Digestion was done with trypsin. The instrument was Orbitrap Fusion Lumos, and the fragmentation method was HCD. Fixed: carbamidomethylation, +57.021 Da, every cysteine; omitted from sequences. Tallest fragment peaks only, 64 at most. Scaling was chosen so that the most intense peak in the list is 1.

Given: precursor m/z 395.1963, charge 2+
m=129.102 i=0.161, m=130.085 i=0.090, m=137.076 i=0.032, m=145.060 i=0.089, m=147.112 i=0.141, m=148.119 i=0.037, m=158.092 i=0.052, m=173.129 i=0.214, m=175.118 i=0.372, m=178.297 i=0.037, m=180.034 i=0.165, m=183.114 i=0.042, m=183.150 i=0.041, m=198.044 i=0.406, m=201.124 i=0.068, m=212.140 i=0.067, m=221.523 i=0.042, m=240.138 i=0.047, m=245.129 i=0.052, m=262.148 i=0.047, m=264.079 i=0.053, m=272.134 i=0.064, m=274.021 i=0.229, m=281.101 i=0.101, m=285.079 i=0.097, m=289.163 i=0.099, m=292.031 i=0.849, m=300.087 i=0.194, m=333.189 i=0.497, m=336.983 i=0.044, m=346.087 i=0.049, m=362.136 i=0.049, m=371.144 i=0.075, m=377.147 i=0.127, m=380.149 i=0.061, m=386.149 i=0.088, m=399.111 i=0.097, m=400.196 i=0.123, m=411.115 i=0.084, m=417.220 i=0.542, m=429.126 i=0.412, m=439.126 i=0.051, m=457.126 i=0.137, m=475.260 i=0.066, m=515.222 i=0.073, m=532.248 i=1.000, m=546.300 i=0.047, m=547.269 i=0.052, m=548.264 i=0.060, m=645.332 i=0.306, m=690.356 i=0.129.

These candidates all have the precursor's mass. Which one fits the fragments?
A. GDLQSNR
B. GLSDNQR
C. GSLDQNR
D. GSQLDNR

Best fit: C

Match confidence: 98%
Peaks accounted for: 145.060 is b2 | 158.092 is y1-NH3 | 175.118 is y1 | 240.138 is b3-H2O | 272.134 is y2-NH3 | 289.163 is y2 | 400.196 is y3-NH3 | 417.220 is y3 | 515.222 is y4-NH3 | 532.248 is y4 | 645.332 is y5